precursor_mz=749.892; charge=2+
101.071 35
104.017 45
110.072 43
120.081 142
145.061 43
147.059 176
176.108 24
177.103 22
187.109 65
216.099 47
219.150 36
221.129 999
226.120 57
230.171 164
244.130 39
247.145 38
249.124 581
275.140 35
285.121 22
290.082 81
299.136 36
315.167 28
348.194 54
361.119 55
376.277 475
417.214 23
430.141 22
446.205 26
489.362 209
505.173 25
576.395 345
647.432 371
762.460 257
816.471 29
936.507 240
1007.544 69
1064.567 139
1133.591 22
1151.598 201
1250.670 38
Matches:
* TFVSGAC(+71.04)DASIK(+229.16) (99%)
PTMs: propionamide on C7 and a TMT 6/10/11-plex tag on K12; Share of listed intensity explained: 90%; Cleavages seen: 10 of 11; Source protein: Guanine nucleotide-binding protein G(I)/G(S)/G(T) subunit beta-2 (Gnb2, P62880); Protein's organism: Mus musculus; Measured neutral mass: 1497.769 Da
Peak assignments:
221.129,a2
249.124,b2
376.277,y1
647.432,y4
576.395,y3
762.460,y5
936.507,y6
489.362,y2
1151.598,y9
230.171,intact tag
120.081,immonium F
1064.567,y8
290.082,internal-C(+71.04)D
1007.544,y7
187.109,internal-VS
226.120,internal-VSG-H2O
361.119,internal-AC(+71.04)D
348.194,b3
216.099,internal-SGA
145.061,internal-SG
244.130,internal-VSG
247.145,internal-FV
1250.670,y10
219.150,internal-FV-CO
315.167,internal-VSGA
417.214,b4-H2O
1133.591,y9-H2O

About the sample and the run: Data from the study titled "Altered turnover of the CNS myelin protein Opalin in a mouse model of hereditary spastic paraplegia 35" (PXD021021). Sample source (organism): Mus musculus. Conditions of this sample: material: brain myelin; mixed conditions: wild type and FA2H knockout at 6, 13 and 17 months. The proteins underwent trypsin digestion. Mass spectrometer used: LTQ Orbitrap Velos. These are deconvoluted peaks, so an ion of higher charge, the precursor included, can appear at its 1+ m/z.